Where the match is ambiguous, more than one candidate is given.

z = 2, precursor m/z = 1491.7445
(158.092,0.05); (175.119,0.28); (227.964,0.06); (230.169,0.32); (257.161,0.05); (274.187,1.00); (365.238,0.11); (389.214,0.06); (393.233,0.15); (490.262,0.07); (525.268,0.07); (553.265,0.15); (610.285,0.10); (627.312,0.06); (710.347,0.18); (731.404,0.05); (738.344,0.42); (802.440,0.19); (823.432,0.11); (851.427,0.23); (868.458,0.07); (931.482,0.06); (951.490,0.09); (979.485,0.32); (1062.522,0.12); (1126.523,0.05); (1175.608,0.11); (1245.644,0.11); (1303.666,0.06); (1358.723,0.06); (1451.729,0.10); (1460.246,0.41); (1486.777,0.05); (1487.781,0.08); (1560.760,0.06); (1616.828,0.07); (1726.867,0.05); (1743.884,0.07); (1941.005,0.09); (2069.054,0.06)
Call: [TMT6plex]-YC[Carbamidomethyl]GQLQM[Oxidation]IQEQISNLEAQITDVR (very high)
Mods: a TMT 6/10/11-plex tag on the N-terminus, carbamidomethylation on C2 and oxidation on M7
Calculated monoisotopic mass: 2981.4789 Da
Precursor mass error: -1.5 ppm
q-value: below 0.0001
Source protein: Keratin, type I cytoskeletal 9 (KRT9, P35527)
Position in protein: 405-427
Protein's organism: Homo sapiens
Precursor neutral mass: 2981.474 Da
Residues the ladder does not order: Q9-E10, S13-L15, Q18-I19
Ion assignments: y1 175.119, y2 274.187, y3 389.214, y4 490.262, y6 731.404, y7 802.440, y8 931.482, y11 1245.644, y12 1358.723, y13 1486.777, y15 1743.884, b1 393.233, b2 553.265, b3 610.285, b4 738.344, b5 851.427, b6 979.485, b7 1126.523, y1-17 158.092, y2-17 257.161, y15-17 1726.867, b7-64 1062.522, b8-64 1175.608, b9-64 1303.666, b11-64 1560.760, a1 365.238, a2 525.268, a4 710.347, a5 823.432, a6 951.490, cleaved tag 230.169, y13 isotope 1487.781

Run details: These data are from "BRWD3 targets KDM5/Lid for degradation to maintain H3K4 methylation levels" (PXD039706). The biological source of the sample is Drosophila melanogaster. Conditions of this sample: material: embryos; time: 18-24 h after egg laying; extract: anti-HA immunoprecipitation; mixed conditions: BRWD3-HA IP and Oregon-R control IP, 3 replicates each. Proteins were proteolysed with trypsin. MS/MS on Orbitrap Fusion, fragmentation by HCD.